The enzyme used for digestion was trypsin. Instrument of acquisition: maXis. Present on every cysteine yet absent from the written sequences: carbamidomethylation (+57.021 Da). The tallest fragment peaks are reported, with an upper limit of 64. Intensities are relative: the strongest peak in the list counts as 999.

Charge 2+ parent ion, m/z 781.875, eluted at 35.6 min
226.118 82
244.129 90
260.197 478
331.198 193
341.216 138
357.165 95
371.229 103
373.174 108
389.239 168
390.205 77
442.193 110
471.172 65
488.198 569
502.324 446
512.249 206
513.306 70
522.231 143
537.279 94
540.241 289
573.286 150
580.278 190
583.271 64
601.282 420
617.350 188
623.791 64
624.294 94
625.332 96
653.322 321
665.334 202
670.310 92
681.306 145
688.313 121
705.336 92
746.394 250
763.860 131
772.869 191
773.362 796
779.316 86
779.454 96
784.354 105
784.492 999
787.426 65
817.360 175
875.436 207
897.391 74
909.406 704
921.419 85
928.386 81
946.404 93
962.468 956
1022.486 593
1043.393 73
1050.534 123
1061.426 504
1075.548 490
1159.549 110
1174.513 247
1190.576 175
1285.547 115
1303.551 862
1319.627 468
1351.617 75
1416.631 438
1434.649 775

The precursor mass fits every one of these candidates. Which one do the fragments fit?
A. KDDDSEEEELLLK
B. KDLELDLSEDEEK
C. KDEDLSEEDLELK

C.

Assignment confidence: 0.99
Peak labels:
y_2	260.197
y_3	389.239
y_4	502.324
y_5	617.350
y_6	746.394
y_7	875.436
y_8	962.468
y_9	1075.548
y_10	1190.576
y_11	1319.627
y_12	1434.649
b_2	244.129
b_3	373.174
b_4	488.198
b_5	601.282
b_6	688.313
b_7	817.360
b_8	946.404
b_9	1061.426
b_10	1174.513
b_11	1303.551
b_12	1416.631
y_3-H2O	371.229
b_2-H2O	226.118
b_4-NH3	471.172
b_5-H2O	583.271
b_6-H2O	670.310
b_8-H2O	928.386
b_11-H2O	1285.547
a_5	573.286
precursor-H2O(2+)	772.869
precursor-NH3(2+)	773.362
Apparently also in the isolation window: SLDSHIEDQFASGR [z=2] - y_5 537.279, b_5 540.241, b_6 653.322, y_6 665.334, b_8 897.391, y_8 909.406, y_9 1022.486, y_10 1159.549